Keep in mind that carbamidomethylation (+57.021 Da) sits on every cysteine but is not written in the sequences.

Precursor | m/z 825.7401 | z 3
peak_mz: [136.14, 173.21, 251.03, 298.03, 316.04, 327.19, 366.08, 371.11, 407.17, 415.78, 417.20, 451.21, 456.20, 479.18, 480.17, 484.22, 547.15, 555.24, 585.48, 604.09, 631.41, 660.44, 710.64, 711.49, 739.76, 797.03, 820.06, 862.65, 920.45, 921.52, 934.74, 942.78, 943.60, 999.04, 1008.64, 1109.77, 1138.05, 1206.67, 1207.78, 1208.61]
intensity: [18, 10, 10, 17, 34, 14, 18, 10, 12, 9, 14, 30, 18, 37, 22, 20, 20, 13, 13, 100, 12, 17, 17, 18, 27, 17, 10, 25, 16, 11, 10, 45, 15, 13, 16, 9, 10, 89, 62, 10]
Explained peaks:
417.20 → y3
327.19 → y5^2
1008.64 → y9
1109.77 → y10
555.24 → y10^2
1206.67 → y11
604.09 → y11^2
660.44 → y12^2
739.76 → y14^2
797.03 → y15^2
862.65 → y16^2
942.78 → y17^2
999.04 → y18^2
1138.05 → y20^2
316.04 → b3
479.18 → b4
298.03 → b3-H2O
173.21 → a2
451.21 → a4
820.06 → parent-H2O^3
136.14 → Imm-Y
1207.78 → y11 isotope
Candidate peptides:
1. ISDYICMDGTIPTGQLGHVLER | high, 99%
Mods: only the fixed ones | Intensity explained: 71% | Bonds covered: 13 of 21 | Protein: FAD-binding oxidoreductase (BK022_08880, A0A1S1P747) | Residues: 345-366 | Taxon: Methylorubrum extorquens | Precursor neutral mass: 2474.198 Da

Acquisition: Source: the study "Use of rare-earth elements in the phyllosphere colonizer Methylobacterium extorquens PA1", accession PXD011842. The material is from Methylorubrum extorquens PA1. Sample details: strain: PA1; material: bacterial cells. Peptides were generated by digestion with trypsin. These are HCD spectra acquired on Orbitrap Fusion. Fragments were measured at unit resolution, so match them within 0.5 m/z.